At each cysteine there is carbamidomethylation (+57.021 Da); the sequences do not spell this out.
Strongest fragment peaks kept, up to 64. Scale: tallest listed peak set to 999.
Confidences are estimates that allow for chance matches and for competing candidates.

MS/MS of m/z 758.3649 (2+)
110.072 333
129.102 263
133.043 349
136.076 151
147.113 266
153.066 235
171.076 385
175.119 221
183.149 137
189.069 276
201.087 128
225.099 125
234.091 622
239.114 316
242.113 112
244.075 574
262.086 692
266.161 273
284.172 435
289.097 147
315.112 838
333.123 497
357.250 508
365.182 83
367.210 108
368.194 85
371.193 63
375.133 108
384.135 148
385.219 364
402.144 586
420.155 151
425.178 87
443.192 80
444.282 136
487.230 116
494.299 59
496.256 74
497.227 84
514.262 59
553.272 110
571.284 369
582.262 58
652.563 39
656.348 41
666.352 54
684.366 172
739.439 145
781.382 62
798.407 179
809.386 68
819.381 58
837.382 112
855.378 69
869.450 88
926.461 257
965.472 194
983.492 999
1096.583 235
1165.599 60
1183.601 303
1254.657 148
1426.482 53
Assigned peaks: y1 = 147.113, y2 = 284.172, y3 = 385.219, y4 = 514.262, y5 = 571.284, y6 = 684.366, y7 = 798.407, y8 = 869.450, y9 = 926.461, y10 = 983.492, y11 = 1096.583, y12 = 1183.601, y13 = 1254.657, b2 = 262.086, b3 = 333.123, b4 = 420.155, y1-H2O = 129.102, y2-H2O = 266.161, y3-H2O = 367.210, y3-NH3 = 368.194, y4-H2O = 496.256, y5-H2O = 553.272, y6-H2O = 666.352, y7-NH3 = 781.382, y10-H2O = 965.472, y12-H2O = 1165.599, b2-H2O = 244.075, b3-H2O = 315.112, b4-H2O = 402.144, a1 = 133.043, a2 = 234.091, int. TH = 239.114, int. GETH = 425.178, imm. H = 110.072
Putative peptide: CTASLGGANLGETHK [99%]
Modifications: only the fixed ones | Molecular formula: C61H102N20O23S | Calculated monoisotopic mass: 1514.7147 Da | Error: +0.3 ppm | Intensity explained: 72% | Backbone bonds with an ion: 13 of 14 | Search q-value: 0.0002 | Source protein: CUB and zona pellucida-like domain-containing protein 1 (Cuzd1, P70412) | Order not shown by the fragments: C1-T2

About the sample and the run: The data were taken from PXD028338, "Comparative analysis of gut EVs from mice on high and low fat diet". The sample originates from Mus musculus. The protease used was trypsin. Spectrometer: Q Exactive HF.